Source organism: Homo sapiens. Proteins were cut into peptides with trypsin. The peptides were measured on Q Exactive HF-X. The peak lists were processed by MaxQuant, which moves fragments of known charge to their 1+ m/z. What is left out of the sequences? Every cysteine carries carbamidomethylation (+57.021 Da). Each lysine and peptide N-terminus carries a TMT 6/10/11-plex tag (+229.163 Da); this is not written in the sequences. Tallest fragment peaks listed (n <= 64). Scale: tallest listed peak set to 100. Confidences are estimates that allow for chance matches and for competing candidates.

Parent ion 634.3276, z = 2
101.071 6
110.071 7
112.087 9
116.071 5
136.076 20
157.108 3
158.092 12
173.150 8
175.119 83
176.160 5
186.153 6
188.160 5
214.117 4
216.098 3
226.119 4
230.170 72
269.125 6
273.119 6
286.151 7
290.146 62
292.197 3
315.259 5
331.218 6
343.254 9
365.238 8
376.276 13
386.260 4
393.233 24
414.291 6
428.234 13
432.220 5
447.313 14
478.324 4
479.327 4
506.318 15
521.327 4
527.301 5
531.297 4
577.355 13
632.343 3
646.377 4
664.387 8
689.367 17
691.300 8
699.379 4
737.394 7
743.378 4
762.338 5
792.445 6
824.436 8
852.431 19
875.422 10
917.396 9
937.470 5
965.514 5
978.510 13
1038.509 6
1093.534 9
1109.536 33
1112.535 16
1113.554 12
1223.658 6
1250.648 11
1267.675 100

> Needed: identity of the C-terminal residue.
Arginine [R].

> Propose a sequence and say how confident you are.
YIASQADDR (prob. 99%)

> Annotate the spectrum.
175.119,y1
230.170,cleaved tag
290.146,y2
393.233,b1
136.076,immonium Y
506.318,b2
978.510,b7
577.355,b3
158.092,y1-NH3
875.422,y8
1093.534,b8
112.087,immonium R-NH3
664.387,b4
365.238,a1
691.300,y6
101.071,immonium Q
792.445,b5
273.119,y2-NH3
762.338,y7
478.324,a2
646.377,b4-H2O
157.108,y1-H2O

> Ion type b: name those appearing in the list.
b1, b2, b3, b4, b5, b7 and b8.

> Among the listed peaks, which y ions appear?
y1, y2, y6, y7 and y8.